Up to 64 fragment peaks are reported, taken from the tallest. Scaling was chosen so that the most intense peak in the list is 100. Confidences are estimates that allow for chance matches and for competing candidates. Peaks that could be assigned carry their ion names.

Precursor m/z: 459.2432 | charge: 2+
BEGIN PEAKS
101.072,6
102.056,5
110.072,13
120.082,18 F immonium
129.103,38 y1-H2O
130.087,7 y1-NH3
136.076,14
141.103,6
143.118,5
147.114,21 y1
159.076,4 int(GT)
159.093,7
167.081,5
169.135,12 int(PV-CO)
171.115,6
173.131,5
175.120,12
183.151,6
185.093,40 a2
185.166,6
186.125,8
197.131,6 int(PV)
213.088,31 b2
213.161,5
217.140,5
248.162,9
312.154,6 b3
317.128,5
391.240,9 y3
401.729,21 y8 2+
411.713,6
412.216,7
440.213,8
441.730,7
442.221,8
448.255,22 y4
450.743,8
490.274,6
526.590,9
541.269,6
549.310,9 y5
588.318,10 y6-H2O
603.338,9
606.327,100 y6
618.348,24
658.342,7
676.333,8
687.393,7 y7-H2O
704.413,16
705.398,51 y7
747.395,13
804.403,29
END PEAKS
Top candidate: DPVGTGPFK
Conf.: 99%
Modifications: none
Formula: C42H64N10O13
Theoretical neutral mass: 916.4654 Da
Matched intensity: 58%
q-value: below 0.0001
Protein: Periplasmic oligopeptide-binding protein (DEACI_1014, A0A8S0WWL1)
Protein's organism: Acididesulfobacillus acetoxydans
Observed mass: 916.472 Da
Residues the ladder does not order: P7-F8

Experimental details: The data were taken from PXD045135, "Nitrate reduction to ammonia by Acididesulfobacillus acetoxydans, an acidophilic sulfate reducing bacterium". The sample comes from Acididesulfobacillus acetoxydans. Sample details: strain: DSM 29876; material: cells; medium: anoxic basal medium with glycerol and yeast extract; time: mid-exponential phase; treatment: nitrate as electron acceptor (20 mM nitrate). Proteins were proteolysed with trypsin. Acquisition details: instrument Orbitrap Exploris 480, fragmentation HCD.